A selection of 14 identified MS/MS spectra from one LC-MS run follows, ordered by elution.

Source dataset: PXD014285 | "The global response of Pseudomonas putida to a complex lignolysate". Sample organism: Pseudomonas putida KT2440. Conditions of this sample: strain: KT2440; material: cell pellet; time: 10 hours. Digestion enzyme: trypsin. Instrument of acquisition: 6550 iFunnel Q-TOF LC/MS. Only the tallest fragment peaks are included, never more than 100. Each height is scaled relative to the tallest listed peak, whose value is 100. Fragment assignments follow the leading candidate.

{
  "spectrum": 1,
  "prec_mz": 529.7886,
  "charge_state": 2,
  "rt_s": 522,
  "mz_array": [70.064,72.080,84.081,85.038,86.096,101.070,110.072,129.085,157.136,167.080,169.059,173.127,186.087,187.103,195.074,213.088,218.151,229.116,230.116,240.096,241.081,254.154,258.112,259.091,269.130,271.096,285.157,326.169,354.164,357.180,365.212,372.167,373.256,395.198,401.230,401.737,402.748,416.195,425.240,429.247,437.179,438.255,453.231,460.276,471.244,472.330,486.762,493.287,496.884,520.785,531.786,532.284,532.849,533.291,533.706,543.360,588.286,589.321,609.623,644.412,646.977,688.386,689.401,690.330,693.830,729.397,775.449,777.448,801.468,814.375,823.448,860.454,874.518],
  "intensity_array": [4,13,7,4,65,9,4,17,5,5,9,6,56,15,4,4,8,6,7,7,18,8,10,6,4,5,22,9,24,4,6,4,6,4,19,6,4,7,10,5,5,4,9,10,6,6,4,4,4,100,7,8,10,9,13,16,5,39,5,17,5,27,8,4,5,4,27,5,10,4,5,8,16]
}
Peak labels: 218.15 is y(2) +AK, 460.28 is y(4) +EL, 589.32 is y(5) +E, 688.39 is y(6) +V, 801.47 is y(7) +I, 258.11 is b(2) +QE, 240.10 is b(2)-H2O, 241.08 is b(2)-NH3, 354.16 is b(3)-NH3, 453.23 is b(4)-NH3, 101.07 is a(1), 230.12 is a(2), 520.79 is prec-H2O++, 229.12 is int(VE), 259.09 is int(EE), 471.24 is int(EIVE), 72.08 is immonium V, 84.08 is immonium K-NH3, 86.10 is immonium L/I
Peptide candidates:
* QEIVEELAK 99%
Modified residues: none; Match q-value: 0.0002; From protein: Ornithine carbamoyltransferase, catabolic (arcB, Q88P53); Location: 112-120; Organism: Pseudomonas putida
Probably co-isolated: GQVMTAVVVR (2+), giving 186.09 is b(2), 285.16 is b(3), 373.26 is y(3), 416.20 is b(4), 543.36 is y(5), 644.41 is y(6), 775.45 is y(7), 874.52 is y(8)

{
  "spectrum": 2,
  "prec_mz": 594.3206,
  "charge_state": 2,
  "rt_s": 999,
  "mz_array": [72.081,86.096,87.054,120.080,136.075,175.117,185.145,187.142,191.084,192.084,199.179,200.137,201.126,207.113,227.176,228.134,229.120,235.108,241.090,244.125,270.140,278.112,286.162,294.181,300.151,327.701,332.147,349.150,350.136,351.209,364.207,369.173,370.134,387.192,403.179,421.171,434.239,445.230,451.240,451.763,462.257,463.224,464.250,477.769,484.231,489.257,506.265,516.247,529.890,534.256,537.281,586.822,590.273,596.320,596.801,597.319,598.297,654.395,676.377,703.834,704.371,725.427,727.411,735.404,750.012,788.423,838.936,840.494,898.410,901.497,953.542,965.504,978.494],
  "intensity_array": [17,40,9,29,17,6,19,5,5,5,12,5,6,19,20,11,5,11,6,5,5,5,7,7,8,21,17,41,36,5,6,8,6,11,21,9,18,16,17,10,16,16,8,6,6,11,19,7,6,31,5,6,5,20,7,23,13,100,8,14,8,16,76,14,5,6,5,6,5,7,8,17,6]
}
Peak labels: 175.12 is y(1) +R, 654.40 is y(6), 327.70 is y(6)++, 725.43 is y(7) +A, 953.54 is y(9) +DL, 235.11 is b(2) +FS, 350.14 is b(3) +D, 463.22 is b(4) +L, 534.26 is b(5) +A, 516.25 is b(5)-H2O, 207.11 is a(2), 506.27 is a(5), 86.10 is immonium L/I, 120.08 is immonium F
Peptide candidates:
* FSDLAPPLTAR 99%
Modified residues: none; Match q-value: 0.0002; From protein: dihydrouracil dehydrogenase (NAD(+)) (pydX, Q88FQ1); Location: 22-32; Organism: Pseudomonas putida

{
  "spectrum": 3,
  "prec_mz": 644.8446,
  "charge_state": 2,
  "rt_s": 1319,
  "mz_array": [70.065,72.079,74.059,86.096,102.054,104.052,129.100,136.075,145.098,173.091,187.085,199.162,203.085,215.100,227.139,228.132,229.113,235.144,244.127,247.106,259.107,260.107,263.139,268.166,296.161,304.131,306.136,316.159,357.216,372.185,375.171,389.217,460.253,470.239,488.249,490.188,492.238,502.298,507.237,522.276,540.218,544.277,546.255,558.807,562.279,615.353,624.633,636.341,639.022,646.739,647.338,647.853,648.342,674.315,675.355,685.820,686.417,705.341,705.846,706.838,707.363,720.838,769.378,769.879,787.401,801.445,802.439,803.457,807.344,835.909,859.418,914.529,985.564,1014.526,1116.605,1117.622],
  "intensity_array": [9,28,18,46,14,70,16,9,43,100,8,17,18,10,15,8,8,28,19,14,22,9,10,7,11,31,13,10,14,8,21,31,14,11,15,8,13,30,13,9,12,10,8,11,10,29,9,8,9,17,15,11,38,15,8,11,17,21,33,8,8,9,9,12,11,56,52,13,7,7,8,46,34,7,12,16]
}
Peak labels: 389.22 is y(3) +NQK, 502.30 is y(4) +I, 686.42 is y(6) +AI, 801.45 is y(7) +D, 914.53 is y(8) +I, 985.56 is y(9) +A, 1116.61 is y(10) +M, 558.81 is y(10)++, 173.09 is b(2) +TA, 304.13 is b(3) +M, 375.17 is b(4) +A, 488.25 is b(5) +I, 674.32 is b(7) +DA, 787.40 is b(8) +I, 1014.53 is b(10) +IN, 129.10 is y(1)-H2O, 372.19 is y(3)-NH3, 470.24 is b(5)-H2O, 74.06 is a(1), 145.10 is a(2), 636.34 is prec-NH3++, 203.09 is int(AM), 228.13 is int(IN), 86.10 is immonium L/I, 104.05 is immonium M
Peptide candidates:
* TAMAIDAIINQK 99%
Modified residues: none; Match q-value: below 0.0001; From protein: ATP synthase subunit alpha (atpA, Q88BX2); Location: 177-188; Organism: Pseudomonas putida

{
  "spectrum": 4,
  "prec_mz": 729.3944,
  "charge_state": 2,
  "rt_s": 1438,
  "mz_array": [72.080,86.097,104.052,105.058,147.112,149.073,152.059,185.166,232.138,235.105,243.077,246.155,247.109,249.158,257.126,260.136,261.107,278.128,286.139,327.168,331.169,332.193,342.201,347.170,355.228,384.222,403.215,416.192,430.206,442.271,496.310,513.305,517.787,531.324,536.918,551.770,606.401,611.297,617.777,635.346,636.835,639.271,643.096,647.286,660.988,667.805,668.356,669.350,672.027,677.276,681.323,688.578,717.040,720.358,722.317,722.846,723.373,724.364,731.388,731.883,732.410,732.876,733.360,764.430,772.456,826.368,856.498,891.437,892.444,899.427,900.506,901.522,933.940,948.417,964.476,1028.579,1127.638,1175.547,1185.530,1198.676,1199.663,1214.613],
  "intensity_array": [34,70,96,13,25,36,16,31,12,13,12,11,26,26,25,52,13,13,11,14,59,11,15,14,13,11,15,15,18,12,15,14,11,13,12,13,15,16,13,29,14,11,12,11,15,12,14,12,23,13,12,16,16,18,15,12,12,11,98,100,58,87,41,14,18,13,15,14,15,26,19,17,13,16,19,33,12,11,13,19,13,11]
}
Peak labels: 147.11 is y(1) +K, 772.46 is y(7), 900.51 is y(8) +Q, 1028.58 is y(9) +Q, 1127.64 is y(10) +V, 1198.68 is y(11) +A, 430.21 is b(4), 442.27 is y(4)-NH3, 513.31 is y(5)-NH3, 243.08 is b(2)-NH3, 384.22 is int(IAQA), 72.08 is immonium V, 86.10 is immonium L/I, 104.05 is immonium M
Peptide candidates:
* MQAVQQEIAQALK 90%
Modified residues: none; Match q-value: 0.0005; From protein: NH(3)-dependent NAD(+) synthetase (nadE, Q88DF6); Location: 1-13; Organism: Pseudomonas putida

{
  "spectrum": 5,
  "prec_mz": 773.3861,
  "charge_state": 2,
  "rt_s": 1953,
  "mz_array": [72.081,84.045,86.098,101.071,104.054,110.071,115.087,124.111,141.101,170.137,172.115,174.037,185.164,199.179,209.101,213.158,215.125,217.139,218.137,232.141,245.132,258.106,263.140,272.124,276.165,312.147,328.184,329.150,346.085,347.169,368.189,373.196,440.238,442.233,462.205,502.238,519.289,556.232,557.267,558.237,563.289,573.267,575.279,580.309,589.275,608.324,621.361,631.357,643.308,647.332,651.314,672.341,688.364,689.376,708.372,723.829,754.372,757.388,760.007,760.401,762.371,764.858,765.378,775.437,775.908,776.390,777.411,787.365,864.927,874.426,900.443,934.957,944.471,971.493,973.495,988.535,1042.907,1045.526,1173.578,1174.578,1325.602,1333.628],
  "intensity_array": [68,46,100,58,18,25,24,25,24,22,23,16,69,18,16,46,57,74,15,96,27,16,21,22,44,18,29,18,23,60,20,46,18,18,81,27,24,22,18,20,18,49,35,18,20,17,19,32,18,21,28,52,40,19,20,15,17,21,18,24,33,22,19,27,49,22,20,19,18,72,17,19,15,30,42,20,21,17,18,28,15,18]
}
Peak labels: 276.17 is y(2) +TR, 647.33 is y(5) +EIE, 213.16 is b(2) +VI, 328.18 is b(3) +D, 558.24 is b(5) +DD, 971.49 is y(8)-NH3, 185.16 is a(2), 346.09 is int(DDD), 72.08 is immonium V, 84.05 is immonium E-H2O, 86.10 is immonium L/I
Peptide candidates:
* VIDDDLLDEIETR 90%
Modified residues: none; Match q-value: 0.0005; From protein: Signal recognition particle receptor FtsY (ftsY, Q88CR9); Location: 218-230; Organism: Pseudomonas putida

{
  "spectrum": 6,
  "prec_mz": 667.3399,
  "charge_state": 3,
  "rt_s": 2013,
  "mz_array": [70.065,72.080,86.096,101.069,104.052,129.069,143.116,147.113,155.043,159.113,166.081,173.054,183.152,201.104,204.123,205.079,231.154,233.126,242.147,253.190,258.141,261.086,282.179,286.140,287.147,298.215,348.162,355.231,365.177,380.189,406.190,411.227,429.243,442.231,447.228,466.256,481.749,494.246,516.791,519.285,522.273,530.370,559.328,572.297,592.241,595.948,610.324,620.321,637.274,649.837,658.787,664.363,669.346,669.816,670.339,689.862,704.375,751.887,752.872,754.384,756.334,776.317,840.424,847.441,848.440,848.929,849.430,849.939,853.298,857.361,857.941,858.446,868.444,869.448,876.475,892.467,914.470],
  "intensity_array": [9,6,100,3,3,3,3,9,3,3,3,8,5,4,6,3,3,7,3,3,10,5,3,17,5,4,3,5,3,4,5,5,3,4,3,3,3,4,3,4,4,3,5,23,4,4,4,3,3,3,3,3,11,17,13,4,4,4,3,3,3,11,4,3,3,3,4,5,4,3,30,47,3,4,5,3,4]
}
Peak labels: 147.11 is y(1) +K, 406.19 is y(4) +SDG, 519.29 is y(5) +L, 620.32 is y(6) +T, 868.44 is y(8) +TF, 752.87 is y(14)++, 857.94 is y(16)++ +PI, 572.30 is y(16)+++, 914.47 is y(17)++ +L, 173.05 is b(2) +DG, 286.14 is b(3) +L, 610.32 is b(6) +PIN, 848.93 is y(16)-H2O++, 849.43 is y(16)-NH3++, 155.04 is b(2)-H2O, 365.18 is b(4)-H2O, 258.14 is a(3), 70.07 is immonium P, 86.10 is immonium L/I, 849.94 is y(16)-NH3++ isotope, 858.45 is y(16)++ isotope
Peptide candidates:
* DGLPINNHSALTFTLSDGK 99%
Modified residues: none; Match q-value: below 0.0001; From protein: Surface adhesion protein (PP_0168, Q88RG2); Organism: Pseudomonas putida

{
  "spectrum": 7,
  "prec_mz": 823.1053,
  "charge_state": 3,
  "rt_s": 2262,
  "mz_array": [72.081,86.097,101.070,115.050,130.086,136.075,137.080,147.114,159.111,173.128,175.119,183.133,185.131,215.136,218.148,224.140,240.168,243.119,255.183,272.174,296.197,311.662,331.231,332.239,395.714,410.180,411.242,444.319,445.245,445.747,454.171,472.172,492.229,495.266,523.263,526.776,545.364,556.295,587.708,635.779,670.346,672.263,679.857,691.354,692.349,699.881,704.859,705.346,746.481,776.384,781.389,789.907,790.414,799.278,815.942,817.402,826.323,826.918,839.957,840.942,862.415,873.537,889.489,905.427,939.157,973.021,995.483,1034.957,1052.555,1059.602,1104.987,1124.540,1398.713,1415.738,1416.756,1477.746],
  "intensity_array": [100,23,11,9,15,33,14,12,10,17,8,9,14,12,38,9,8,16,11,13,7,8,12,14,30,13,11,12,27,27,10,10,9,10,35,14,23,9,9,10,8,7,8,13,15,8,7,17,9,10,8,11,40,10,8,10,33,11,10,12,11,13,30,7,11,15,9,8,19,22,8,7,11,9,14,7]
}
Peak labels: 147.11 is y(1) +K, 218.15 is y(2) +A, 331.23 is y(3) +L, 444.32 is y(4) +I, 545.36 is y(5) +T, 873.54 is y(8) +QSL, 1059.60 is y(10) +DA, 679.86 is y(13)++ +GNQ, 1415.74 is y(14) +G, 789.91 is y(15)++ +Y, 973.02 is y(19)++, 410.18 is b(4), 523.26 is b(5) +I, 691.35 is b(7) +PA, 790.41 is b(8) +V, 395.71 is b(8)++, 889.49 is b(9) +V, 445.25 is b(9)++, 1052.56 is b(10) +Y, 526.78 is b(10)++, 704.86 is b(14)++, 905.43 is b(18)++, 130.09 is y(1)-NH3, 1398.71 is y(14)-NH3, 781.39 is y(15)-NH3++, 495.27 is a(5), 115.05 is int(GG), 72.08 is immonium V, 86.10 is immonium L/I, 101.07 is immonium Q, 136.08 is immonium Y, 445.75 is b(9)++ isotope
Peptide candidates:
* HSANIPAVVYGGNQDAQSLTILAK 90%
Modified residues: none; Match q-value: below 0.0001; From protein: Large ribosomal subunit protein bL25 (rplY, Q88PX7); Location: 24-47; Organism: Pseudomonas putida

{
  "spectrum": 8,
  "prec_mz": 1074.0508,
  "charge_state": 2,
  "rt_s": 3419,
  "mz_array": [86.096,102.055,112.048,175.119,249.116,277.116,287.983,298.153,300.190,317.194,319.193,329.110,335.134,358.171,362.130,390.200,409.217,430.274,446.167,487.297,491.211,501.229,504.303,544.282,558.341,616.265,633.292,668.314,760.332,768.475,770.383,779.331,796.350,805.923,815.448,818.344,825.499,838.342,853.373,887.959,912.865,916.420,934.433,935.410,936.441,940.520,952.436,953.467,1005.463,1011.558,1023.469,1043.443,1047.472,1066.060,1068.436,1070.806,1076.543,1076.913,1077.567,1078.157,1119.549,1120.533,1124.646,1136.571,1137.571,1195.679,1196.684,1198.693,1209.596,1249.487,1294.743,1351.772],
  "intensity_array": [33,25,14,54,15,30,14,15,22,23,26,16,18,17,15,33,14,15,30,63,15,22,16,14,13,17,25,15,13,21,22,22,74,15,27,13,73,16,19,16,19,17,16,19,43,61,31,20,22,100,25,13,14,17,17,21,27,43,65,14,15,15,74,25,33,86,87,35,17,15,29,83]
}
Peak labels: 175.12 is y(1) +R, 317.19 is y(3) +AA, 430.27 is y(4) +L, 487.30 is y(5) +G, 558.34 is y(6) +A, 768.48 is y(8) +PL, 825.50 is y(9) +G, 940.52 is y(10) +D, 1011.56 is y(11) +A, 1124.65 is y(12) +I, 1195.68 is y(13) +A, 1294.74 is y(14) +V, 1351.77 is y(15) +G, 277.12 is b(2) +EF, 390.20 is b(3) +L, 633.29 is b(5) +EN, 796.35 is b(6) +Y, 853.37 is b(7) +G, 952.44 is b(8) +V, 1023.47 is b(9) +A, 1136.57 is b(10) +I, 805.92 is y(17)-H2O++, 501.23 is b(4)-H2O, 616.27 is b(5)-NH3, 779.33 is b(6)-NH3, 934.43 is b(8)-H2O, 935.41 is b(8)-NH3, 1005.46 is b(9)-H2O, 1119.55 is b(10)-NH3, 102.06 is a(1), 335.13 is int(NYG), 86.10 is immonium L/I, 1137.57 is b(10) isotope, 1196.68 is y(13) isotope
Peptide candidates:
* EFLENYGVAIADGPLAGLAAR 99%
Modified residues: none; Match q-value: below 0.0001; From protein: Thiol peroxidase (tpx, Q88GY0); Location: 112-132; Organism: Pseudomonas putida

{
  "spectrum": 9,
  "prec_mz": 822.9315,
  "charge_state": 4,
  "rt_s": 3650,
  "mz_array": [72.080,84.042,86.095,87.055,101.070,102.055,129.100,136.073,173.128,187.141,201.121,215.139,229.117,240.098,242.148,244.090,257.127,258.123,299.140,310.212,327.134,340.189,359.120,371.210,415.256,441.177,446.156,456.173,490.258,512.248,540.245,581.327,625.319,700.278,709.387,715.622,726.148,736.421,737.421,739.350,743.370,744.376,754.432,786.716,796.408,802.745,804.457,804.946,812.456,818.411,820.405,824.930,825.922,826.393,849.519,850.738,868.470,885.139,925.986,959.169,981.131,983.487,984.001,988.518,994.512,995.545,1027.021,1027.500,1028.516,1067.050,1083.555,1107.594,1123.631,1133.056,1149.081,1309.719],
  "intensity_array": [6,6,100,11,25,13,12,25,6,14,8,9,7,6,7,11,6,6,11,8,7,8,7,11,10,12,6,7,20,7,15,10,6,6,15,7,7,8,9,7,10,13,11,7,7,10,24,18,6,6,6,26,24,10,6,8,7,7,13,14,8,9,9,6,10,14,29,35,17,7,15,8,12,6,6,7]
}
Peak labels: 743.37 is y(8), 868.47 is y(17)++, 925.99 is y(18)++ +D, 983.49 is y(19)++ +D, 1027.02 is y(20)++ +S, 1083.56 is y(21)++ +L, 215.14 is b(2) +LT, 415.26 is b(4) +IS, 754.43 is b(7) +PEL, 1123.63 is b(10) +LQQ, 201.12 is y(2)-NH3, 310.21 is b(3)-H2O, 736.42 is b(7)-H2O, 849.52 is b(8)-H2O, 187.14 is a(2), 340.19 is int(PEL), 359.12 is int(DDQ), 581.33 is int(PELLQ), 709.39 is int(PELLQQ), 72.08 is immonium V, 86.10 is immonium L/I, 87.06 is immonium N, 101.07 is immonium Q, 102.06 is immonium E
Peptide candidates:
* LTISPELLQQLSDDQGELPQVLKPGNAGEAK 90%
Modified residues: none; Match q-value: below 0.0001; From protein: Transaldolase (tal, Q88KX1); Location: 234-264; Organism: Pseudomonas putida
Probably co-isolated: YYNVIYDIIEDVK (2+), giving 327.13 is b(2), 441.18 is b(3), 540.25 is b(4), 994.51 is y(8), 1107.59 is y(9)

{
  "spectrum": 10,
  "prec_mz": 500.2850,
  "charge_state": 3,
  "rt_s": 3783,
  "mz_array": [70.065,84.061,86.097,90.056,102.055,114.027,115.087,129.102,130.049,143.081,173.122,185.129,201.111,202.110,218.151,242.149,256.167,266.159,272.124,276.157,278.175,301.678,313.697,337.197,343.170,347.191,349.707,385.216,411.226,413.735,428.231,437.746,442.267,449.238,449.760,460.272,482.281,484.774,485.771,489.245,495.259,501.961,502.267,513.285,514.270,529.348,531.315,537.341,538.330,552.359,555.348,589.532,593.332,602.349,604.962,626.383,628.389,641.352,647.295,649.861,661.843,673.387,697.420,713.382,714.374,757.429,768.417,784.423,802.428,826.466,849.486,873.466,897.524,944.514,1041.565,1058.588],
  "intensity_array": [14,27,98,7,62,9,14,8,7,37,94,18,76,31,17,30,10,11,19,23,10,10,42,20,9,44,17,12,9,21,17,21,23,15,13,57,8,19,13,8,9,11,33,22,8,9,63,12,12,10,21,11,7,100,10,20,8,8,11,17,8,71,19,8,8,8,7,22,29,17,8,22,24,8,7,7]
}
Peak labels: 276.16 is y(2) +EK, 347.19 is y(3) +A, 460.27 is y(4) +L, 531.32 is y(5) +A, 266.16 is y(5)++, 602.35 is y(6) +A, 301.68 is y(6)++, 673.39 is y(7) +A, 337.20 is y(7)++, 802.43 is y(8) +E, 873.47 is y(9) +A, 944.51 is y(10) +A, 593.33 is y(12)++ +QL, 649.86 is y(13)++ +L, 442.27 is b(4), 555.35 is b(5) +L, 626.38 is b(6) +A, 697.42 is b(7) +A, 826.47 is b(8) +E, 129.10 is y(1)-H2O, 784.42 is y(8)-H2O, 428.23 is y(9)-H2O++, 641.35 is y(13)-NH3++, 537.34 is b(5)-H2O, 538.33 is b(5)-NH3, 115.09 is int(AA-CO), 143.08 is int(AA), 185.13 is int(LA), 242.15 is int(LQ), 256.17 is int(LAA), 272.12 is int(AAE), 86.10 is immonium L/I, 102.06 is immonium E
Peptide candidates:
* SLLQLAAEAAALAEK 99%
Modified residues: none; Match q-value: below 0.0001; From protein: Acetyltransferase component of pyruvate dehydrogenase complex (aceF, Q88QZ6); Location: 434-448; Organism: Pseudomonas putida

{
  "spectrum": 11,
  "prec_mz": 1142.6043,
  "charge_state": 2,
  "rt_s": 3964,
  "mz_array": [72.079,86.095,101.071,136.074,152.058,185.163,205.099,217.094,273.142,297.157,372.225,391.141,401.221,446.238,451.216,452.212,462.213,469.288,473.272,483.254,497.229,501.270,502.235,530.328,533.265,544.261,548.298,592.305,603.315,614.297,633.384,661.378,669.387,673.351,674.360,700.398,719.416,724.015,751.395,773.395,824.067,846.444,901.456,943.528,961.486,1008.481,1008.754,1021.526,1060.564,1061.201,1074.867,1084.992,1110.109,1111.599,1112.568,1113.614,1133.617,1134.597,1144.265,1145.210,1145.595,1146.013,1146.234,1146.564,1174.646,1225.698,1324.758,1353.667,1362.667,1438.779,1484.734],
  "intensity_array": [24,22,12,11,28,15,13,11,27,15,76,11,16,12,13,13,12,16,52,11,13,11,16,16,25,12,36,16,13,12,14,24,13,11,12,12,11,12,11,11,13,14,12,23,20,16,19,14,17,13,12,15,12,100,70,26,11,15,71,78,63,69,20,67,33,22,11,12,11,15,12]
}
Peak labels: 372.23 is y(3) +PQK, 473.27 is y(4) +T, 673.35 is y(6) +AE, 901.46 is y(8) +DL, 1111.60 is y(10) +PI, 1438.78 is y(13) +DVI, 401.22 is b(4), 548.30 is b(5) +F, 661.38 is b(6) +L, 846.44 is b(8) +GQ, 961.49 is b(9) +D, 1060.56 is b(10) +V, 700.40 is b(7)-H2O, 633.38 is a(6), 1133.62 is prec-H2O++, 446.24 is int(FLGQ), 72.08 is immonium V, 86.10 is immonium L/I, 101.07 is immonium Q
Peptide candidates:
* VMGIFLGQDVIPIDLAETPQK 99%
Modified residues: none; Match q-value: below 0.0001; From protein: Glycosyl transferase (PP_1786, Q88LZ0); Location: 184-204; Organism: Pseudomonas putida

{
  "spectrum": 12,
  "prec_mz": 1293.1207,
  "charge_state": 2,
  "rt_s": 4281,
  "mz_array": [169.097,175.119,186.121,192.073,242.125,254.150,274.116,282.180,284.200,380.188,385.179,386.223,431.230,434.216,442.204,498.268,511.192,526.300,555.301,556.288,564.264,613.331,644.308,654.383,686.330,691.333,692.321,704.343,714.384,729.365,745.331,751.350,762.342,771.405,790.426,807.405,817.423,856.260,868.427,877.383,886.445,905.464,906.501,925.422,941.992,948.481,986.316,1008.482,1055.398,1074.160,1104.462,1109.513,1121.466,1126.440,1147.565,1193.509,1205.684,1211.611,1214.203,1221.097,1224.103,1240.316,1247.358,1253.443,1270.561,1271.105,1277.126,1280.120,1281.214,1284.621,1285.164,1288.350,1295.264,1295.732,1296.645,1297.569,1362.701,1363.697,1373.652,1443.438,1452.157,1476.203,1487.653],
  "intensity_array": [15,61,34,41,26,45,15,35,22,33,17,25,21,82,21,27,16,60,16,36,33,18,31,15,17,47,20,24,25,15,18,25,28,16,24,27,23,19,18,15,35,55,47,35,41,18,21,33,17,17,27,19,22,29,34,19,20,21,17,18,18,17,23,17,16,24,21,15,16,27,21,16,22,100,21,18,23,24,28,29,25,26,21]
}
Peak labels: 175.12 is y(1) +R, 434.22 is y(3) +MQ, 691.33 is y(5) +QE, 762.34 is y(6) +A, 925.42 is y(7) +Y, 686.33 is y(11)++, 1147.57 is y(20)++, 1221.10 is y(21)++ +F, 704.34 is b(7), 817.42 is b(8) +L, 745.33 is y(6)-NH3, 274.12 is b(3)-H2O, 442.20 is b(5)-H2O, 555.30 is b(6)-H2O, 886.45 is b(9)-H2O, 1284.62 is prec-NH3++, 282.18 is int(PAL)
Peptide candidates:
* GSFPALMLSPVNFDALYAQEMQR 90%
Modified residues: none; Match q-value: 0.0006; From protein: Protein-export protein SecB (secB, Q88CX7); Location: 128-150; Organism: Pseudomonas putida

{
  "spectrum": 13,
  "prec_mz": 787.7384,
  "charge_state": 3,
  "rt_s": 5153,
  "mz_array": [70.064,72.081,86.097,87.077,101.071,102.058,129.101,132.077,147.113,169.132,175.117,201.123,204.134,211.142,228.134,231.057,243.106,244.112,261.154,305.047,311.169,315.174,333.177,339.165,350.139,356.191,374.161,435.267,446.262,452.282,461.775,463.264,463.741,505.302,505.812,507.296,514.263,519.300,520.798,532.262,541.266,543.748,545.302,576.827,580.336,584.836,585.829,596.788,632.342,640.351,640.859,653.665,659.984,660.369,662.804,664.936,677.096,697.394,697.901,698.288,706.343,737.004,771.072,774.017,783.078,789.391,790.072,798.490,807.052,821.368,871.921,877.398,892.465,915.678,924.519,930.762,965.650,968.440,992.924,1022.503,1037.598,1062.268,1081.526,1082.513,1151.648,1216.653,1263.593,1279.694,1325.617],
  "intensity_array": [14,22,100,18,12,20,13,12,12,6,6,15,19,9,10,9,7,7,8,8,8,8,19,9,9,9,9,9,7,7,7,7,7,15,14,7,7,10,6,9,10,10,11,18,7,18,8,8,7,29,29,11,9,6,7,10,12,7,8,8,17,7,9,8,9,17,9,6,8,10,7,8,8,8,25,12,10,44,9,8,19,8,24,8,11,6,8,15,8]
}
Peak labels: 147.11 is y(1) +K, 204.13 is y(2) +G, 333.18 is y(3) +E, 446.26 is y(4) +L, 706.34 is y(6) +EM, 821.37 is y(7) +D, 968.44 is y(8) +F, 1081.53 is y(9) +I, 541.27 is y(9)++, 201.12 is b(2) +VT, 924.52 is b(8), 1037.60 is b(9) +I, 519.30 is b(9)++, 1151.65 is b(10) +N, 1279.69 is b(11) +Q, 640.35 is b(11)++, 892.47 is b(15)++, 129.10 is y(1)-H2O, 532.26 is y(9)-H2O++, 596.79 is y(10)-NH3++, 211.14 is int(PI), 228.13 is int(IN), 356.19 is int(INQ), 70.06 is immonium P, 72.08 is immonium V, 86.10 is immonium L/I, 101.07 is immonium Q
Peptide candidates:
* VTLRPIEDINQIFDEMLEGK as its M+1 isotope 90%
Modified residues: none

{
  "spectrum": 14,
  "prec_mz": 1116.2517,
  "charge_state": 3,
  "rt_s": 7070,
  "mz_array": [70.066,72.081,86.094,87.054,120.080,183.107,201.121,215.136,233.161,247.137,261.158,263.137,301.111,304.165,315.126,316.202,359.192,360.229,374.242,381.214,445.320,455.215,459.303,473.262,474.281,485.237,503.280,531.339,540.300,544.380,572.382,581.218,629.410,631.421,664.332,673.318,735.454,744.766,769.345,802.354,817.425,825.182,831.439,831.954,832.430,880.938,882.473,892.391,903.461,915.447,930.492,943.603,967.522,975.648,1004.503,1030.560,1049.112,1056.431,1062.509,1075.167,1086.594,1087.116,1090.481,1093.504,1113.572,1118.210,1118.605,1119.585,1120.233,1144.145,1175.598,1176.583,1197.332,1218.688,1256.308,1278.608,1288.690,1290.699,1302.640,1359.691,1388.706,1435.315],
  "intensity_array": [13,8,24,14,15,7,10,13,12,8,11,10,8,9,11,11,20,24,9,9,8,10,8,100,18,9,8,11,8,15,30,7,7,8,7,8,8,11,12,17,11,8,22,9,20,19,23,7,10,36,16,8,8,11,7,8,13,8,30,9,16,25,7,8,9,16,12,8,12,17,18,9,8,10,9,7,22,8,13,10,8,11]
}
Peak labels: 359.19 is y(3) +PDK, 673.32 is y(6) +AEN, 802.35 is y(7) +E, 915.45 is y(8) +L, 1062.51 is y(9) +F, 1175.60 is y(10) +L, 1288.69 is y(11) +L, 1359.69 is y(24)++, 360.23 is b(3) +VIF, 572.38 is b(5) +LV, 629.41 is b(6) +G, 1302.64 is y(23)-NH3++, 374.24 is int(IFL), 70.07 is immonium P, 72.08 is immonium V, 86.09 is immonium L/I, 87.05 is immonium N, 120.08 is immonium F
Peptide candidates:
* VIFLVGPVEDYMANLVVAQLLFLEAENPDK 90%
Modified residues: none; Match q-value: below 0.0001; From protein: ATP-dependent Clp protease proteolytic subunit (clpP, Q88KJ0); Location: 45-74; Organism: Pseudomonas putida